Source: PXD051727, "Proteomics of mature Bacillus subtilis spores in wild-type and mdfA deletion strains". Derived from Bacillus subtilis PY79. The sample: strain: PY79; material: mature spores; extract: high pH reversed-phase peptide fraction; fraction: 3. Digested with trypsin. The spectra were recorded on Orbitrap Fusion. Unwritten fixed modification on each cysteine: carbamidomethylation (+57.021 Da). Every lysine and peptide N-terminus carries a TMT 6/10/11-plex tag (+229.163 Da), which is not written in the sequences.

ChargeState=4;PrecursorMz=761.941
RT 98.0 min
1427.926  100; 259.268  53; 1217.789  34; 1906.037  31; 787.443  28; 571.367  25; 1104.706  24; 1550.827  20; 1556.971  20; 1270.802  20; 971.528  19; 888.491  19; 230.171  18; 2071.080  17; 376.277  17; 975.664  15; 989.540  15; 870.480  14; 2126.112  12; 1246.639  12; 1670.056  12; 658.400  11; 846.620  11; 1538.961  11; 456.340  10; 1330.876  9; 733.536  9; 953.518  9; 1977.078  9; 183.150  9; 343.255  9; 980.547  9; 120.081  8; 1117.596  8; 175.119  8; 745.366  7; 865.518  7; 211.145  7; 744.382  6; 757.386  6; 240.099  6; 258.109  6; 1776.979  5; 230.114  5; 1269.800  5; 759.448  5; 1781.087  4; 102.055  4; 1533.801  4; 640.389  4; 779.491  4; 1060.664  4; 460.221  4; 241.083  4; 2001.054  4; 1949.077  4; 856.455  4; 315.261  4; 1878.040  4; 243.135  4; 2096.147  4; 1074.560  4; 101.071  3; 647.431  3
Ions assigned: 101.07 is Imm-Q, 102.06 is Imm-E, 183.15 is internal PI-CO, 211.15 is internal PI, 230.11 is internal TQ, 230.17 is cleaved tag, 240.10 is internal QE-H2O, 243.14 is internal LE, 258.11 is internal QE, 315.26 is a1, 343.26 is b1, 376.28 is y1, 456.34 is b2, 571.37 is b3, 640.39 is b4-H2O, 658.40 is b4, 733.54 is y2, 759.45 is a5, 787.44 is b5, 846.62 is y3, 870.48 is b6-H2O, 888.49 is b6, 971.53 is b7-H2O, 975.66 is y4, 989.54 is b7, 1104.71 is y5, 1117.60 is b8, 1217.79 is y6, 1246.64 is b9, 1330.88 is y7, 1427.93 is y8, 1538.96 is y9-H2O, 1556.97 is y9, 1670.06 is y10, 1781.09 is y11-NH3
Top hit: LIN(+0.98)SETTQEQLEPIIEEIKK selected as M+1
Match confidence: 90%
Modifications: deamidation on N3 | Chemical formula: C127[13C]12H234N27[15N]3O44 | Calculated monoisotopic mass: 3042.7309 Da | Explained intensity: 65% | Cleavages seen: 19 of 19 | Species: Bacillus subtilis | Observed mass: 3043.735 Da (M+1 peak) | Order not fixed by the main ion series: none